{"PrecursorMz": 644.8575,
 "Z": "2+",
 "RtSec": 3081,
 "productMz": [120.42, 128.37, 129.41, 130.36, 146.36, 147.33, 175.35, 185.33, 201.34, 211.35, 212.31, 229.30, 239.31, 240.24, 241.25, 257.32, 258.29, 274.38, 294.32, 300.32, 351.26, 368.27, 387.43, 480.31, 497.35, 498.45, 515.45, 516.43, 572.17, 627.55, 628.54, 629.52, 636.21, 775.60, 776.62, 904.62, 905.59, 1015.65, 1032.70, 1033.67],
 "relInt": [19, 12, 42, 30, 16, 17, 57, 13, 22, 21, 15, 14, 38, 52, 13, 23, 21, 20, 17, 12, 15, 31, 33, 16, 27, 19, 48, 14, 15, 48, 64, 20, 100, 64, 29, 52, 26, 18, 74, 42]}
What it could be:
1. QQQEFLQLVR, probability 99%
Modified residues: none
Elemental formula: C57H93N17O17
Calculated mass: 1287.6935 Da
Error: +5.4 ppm
Explained intensity: 70%
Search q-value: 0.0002
From protein: Uncharacterized protein (Tb08.5H5.720, Q57UI2)
Position in protein: 1877-1886
Protein's organism: Trypanosoma brucei
Observed mass: 1287.700 Da
Residues the ladder does not order: none
Peak labels: 175.35 is y1, 229.30 is a2, 239.31 is b2-H2O, 240.24 is b2-NH3, 257.32 is b2 or y2-NH3, 274.38 is y2, 368.27 is b3-NH3, 387.43 is y3, 497.35 is b4-NH3, 515.45 is y4, 516.43 is y4 isotope, 572.17 is y9-H2O++, 628.54 is y5, 629.52 is y5 isotope, 636.21 is precursor-H2O++, 775.60 is y6, 776.62 is y6 isotope, 904.62 is y7, 905.59 is y7 isotope, 1015.65 is b8, 1032.70 is y8, 1033.67 is y8 isotope

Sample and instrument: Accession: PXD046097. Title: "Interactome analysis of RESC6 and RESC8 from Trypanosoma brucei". Taxon: Trypanosoma brucei. Experimental condition: strain: procyclic form 29-13; material: mitochondrial extract; extract: streptavidin pulldown of biotinylated proteins; genotype: RESC8-TurboID, RESC14 RNAi. The sample was digested using trypsin. For these measurements the instrument was Orbitrap Fusion Lumos and fragmentation was done by HCD. Fragment tolerance: 0.5 m/z.